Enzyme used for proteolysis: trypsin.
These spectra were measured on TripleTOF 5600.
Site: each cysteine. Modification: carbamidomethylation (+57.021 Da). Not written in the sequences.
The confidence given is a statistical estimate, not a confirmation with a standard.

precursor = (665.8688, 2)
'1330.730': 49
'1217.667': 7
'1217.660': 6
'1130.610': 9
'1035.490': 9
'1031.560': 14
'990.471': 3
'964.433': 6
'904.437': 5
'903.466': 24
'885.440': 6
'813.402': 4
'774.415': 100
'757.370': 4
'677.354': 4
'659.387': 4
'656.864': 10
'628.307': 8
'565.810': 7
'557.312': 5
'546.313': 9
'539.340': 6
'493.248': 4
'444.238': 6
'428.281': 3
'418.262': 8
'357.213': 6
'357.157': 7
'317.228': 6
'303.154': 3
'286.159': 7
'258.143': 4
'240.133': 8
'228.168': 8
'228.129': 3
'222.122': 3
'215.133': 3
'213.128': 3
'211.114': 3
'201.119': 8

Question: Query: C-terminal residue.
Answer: K, lysine.

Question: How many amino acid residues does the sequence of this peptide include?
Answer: Its length is 12 residues.

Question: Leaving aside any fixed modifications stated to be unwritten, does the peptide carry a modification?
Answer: No, there is none to report.

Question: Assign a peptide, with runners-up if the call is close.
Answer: ISVKEPMQTGIK - strong

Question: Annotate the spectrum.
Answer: 774.42 -> y7; 1330.73 -> precursor; 903.47 -> y8; 1031.56 -> y9; 656.86 -> precursor-18^2+; 546.31 -> y5; 1130.61 -> y10; 201.12 -> b2; 628.31 -> internal PMQTGI; 228.17 -> internal VK; 240.13 -> internal KE-18; 418.26 -> y4; 357.16 -> internal PMQ; 565.81 -> y10^2+; 444.24 -> internal SVKE; 885.44 -> y8-18; 1217.66 -> y11; 557.31 -> y10-17^2+; 258.14 -> internal KE; 677.35 -> y6; 757.37 -> y7-17; 428.28 -> b4

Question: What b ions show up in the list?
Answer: b2 and b4.